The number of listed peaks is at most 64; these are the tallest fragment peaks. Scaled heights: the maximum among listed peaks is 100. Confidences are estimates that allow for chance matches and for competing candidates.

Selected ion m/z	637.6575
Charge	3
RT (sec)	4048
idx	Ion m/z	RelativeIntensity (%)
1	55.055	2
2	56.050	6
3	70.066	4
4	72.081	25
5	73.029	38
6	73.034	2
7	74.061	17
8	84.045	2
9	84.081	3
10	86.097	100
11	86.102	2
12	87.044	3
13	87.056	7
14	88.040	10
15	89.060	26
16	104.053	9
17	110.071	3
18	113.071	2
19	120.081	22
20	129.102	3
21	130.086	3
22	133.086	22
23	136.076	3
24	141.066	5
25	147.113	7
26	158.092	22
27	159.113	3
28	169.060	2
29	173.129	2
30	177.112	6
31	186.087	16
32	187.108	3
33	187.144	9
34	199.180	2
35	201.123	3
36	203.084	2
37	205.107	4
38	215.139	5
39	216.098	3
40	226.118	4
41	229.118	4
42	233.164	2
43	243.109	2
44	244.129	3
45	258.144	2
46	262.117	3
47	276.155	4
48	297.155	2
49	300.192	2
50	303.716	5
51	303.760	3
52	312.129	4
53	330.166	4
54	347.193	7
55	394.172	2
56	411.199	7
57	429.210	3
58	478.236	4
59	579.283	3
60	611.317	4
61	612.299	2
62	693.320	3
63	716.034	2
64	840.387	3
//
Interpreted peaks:
147.113 → y1+ +K
74.061 → y1++
276.155 → y2+ +E
347.193 → y3+ +A
478.236 → y4+ +M
579.283 → y5+ +T
693.320 → y6+ +N
840.387 → y7+ +F
186.087 → b2+ +NA
243.109 → b3+ +G
429.210 → b5+ +SV
129.102 → y1-H2O+
130.086 → y1-NH3+
258.144 → y2-H2O+
330.166 → y3-NH3+
169.060 → b2-NH3+
312.129 → b4-H2O+
411.199 → b5-H2O+
611.317 → b7-H2O+
612.299 → b7-NH3+
87.056 → a1+
158.092 → a2+
159.113 → SV-CO internal
173.129 → VT-CO internal
187.108 → SV internal
187.144 → TL-CO internal
201.123 → VT internal
203.084 → MA internal
215.139 → TL internal
216.098 → NT internal
226.118 → GSV-H2O internal
229.118 → LD internal
244.129 → GSV internal
262.117 → FN internal
300.192 → VVT internal
72.081 → Imm-V
84.045 → Imm-E-H2O
84.081 → Imm-K-NH3
86.097 → Imm-L/I
88.040 → Imm-D
104.053 → Imm-M
120.081 → Imm-F
Proposed peptides:
1. NAGSVVTLDTLFNTMAEK (very high)
Modified residues: none | Chemical formula: C82H135N21O29S | Theoretical neutral mass: 1909.9455 Da | Error: +2.7 ppm | Bond coverage: 10 of 17 | Organism: Fructobacillus tropaeoli | Order not shown by the fragments: N1-A2, S4-V5, V6-L11

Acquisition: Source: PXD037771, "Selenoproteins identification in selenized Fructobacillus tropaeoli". The specimen is from Fructobacillus tropaeoli. The sample: strain: CRL 2034; material: cell-free extract; medium: MRSf; time: 24 h growth; extract: size-exclusion chromatography selenium peak fraction, trypsin digest. The sample was digested using trypsin. How were the spectra acquired? On Q Exactive HF, using HCD.